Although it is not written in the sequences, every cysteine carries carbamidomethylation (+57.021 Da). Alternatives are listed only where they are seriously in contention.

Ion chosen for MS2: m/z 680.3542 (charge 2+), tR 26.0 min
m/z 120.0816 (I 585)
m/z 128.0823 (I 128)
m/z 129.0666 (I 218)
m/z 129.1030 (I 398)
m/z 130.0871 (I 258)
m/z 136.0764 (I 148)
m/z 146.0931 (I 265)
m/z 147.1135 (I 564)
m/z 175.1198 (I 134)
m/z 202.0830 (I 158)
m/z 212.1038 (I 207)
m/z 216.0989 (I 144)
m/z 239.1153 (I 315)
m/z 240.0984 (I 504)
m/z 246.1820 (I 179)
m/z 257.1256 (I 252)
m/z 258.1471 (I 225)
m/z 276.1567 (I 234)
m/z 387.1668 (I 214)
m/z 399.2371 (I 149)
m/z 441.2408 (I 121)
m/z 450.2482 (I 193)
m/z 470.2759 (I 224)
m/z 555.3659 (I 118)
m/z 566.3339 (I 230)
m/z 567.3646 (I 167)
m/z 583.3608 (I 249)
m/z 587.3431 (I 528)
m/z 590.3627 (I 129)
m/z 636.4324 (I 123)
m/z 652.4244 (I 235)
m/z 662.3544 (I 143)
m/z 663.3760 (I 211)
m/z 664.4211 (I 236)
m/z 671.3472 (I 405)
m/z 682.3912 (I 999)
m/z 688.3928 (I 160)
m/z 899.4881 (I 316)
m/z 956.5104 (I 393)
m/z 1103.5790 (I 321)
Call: QQFGPNTPTIEK
Confidence: 0.99
Modifications: none; Elemental formula: C60H94N16O20; Observed mass: 1358.694 Da; Stretches of unproven order: P5-N6, P8-I10
Matched peaks: 147.11: y1; 276.16: y2; 587.34: y5; 688.39: y6; 899.49: y8; 450.25: y8(2+); 956.51: y9; 1103.58: y10; 257.13: b2; 129.10: y1-H2O; 130.09: y1-NH3; 258.15: y2-H2O; 441.24: y8-H2O(2+); 239.12: b2-H2O; 240.10: b2-NH3; 387.17: b3-NH3; 671.35: p-H2O(2+); 212.10: int. PN; 216.10: int. NT; 120.08: immonium F

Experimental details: Digestion protease: trypsin. How were the spectra acquired? On Q Exactive HF-X, using HCD.